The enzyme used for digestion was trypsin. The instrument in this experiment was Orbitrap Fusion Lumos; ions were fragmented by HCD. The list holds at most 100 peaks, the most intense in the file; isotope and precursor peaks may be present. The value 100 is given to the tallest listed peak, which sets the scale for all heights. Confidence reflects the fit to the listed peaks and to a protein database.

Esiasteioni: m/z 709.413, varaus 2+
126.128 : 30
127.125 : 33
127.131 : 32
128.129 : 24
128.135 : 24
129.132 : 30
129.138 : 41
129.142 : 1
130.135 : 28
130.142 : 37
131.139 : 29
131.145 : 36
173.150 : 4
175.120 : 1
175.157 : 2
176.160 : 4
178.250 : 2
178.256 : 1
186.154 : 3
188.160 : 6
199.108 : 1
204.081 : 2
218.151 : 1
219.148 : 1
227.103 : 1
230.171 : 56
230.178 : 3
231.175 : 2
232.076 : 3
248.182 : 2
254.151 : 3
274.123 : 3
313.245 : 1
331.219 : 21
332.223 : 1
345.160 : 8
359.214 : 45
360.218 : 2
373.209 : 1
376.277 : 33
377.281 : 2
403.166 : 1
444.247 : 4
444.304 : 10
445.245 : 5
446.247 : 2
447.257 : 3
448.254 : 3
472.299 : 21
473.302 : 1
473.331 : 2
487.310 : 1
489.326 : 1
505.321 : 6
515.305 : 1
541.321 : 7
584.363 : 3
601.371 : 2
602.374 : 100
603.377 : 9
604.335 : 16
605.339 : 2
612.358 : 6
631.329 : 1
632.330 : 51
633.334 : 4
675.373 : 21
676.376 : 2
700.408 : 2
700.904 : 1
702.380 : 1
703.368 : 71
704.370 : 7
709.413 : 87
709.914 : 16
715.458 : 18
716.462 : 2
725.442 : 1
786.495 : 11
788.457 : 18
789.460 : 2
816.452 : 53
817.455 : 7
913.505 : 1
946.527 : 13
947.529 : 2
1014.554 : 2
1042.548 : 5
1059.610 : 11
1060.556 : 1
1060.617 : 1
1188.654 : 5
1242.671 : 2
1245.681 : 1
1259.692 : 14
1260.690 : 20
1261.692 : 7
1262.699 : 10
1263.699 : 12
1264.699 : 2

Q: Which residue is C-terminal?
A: It is lysine (K).

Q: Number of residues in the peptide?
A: Peptide length = 8 residues.

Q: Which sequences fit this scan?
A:
  [TMT6plex]-ELC[Carbamidomethyl]ALPEK[TMT6plex] | 99%

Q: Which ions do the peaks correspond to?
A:
- reporter, 126.128
- reporter, 127.125
- reporter, 127.131
- reporter, 128.129
- reporter, 128.135
- reporter, 129.132
- reporter, 129.138
- reporter, 129.142
- reporter, 130.135
- reporter, 130.142
- reporter, 131.139
- reporter, 131.145
- internal PE-CO, 199.108
- internal C[Carbamidomethyl]A-CO, 204.081
- internal PE, 227.103
- whole tag, 230.171
- whole tag iso1, 231.175
- internal C[Carbamidomethyl]A, 232.076
- internal LC[Carbamidomethyl], 274.123
- a1+, 331.219
- a1+ iso1, 332.223
- internal LC[Carbamidomethyl]A, 345.160
- b1+, 359.214
- b1+ iso1, 360.218
- y1+, 376.277
- y1+ iso1, 377.281
- a2+, 444.304
- b2+, 472.299
- b2+ iso1, 473.302
- y2-H2O+, 487.310
- y2+, 505.321
- y3-H2O+, 584.363
- y3+, 602.374
- y3+ iso1, 603.377
- a3+, 604.335
- a3+ iso1, 605.339
- b3+, 632.330
- b3+ iso1, 633.334
- a4+, 675.373
- a4+ iso1, 676.376
- precursor-H2O++, 700.408
- precursor-H2O++ iso1, 700.904
- b4+, 703.368
- b4+ iso1, 704.370
- precursor++, 709.413
- precursor++ iso1, 709.914
- y4+, 715.458
- y4+ iso1, 716.462
- y5+, 786.495
- a5+, 788.457
- a5+ iso1, 789.460
- b5+, 816.452
- b5+ iso1, 817.455
- b6+, 913.505
- y6+, 946.527
- y6+ iso1, 947.529
- a7+, 1014.554
- b7+, 1042.548
- y7+, 1059.610
- y7+ iso1, 1060.617

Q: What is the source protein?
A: Initiation-control protein YabA (Dhaf_0063, B8FY27), residues 42 to 49.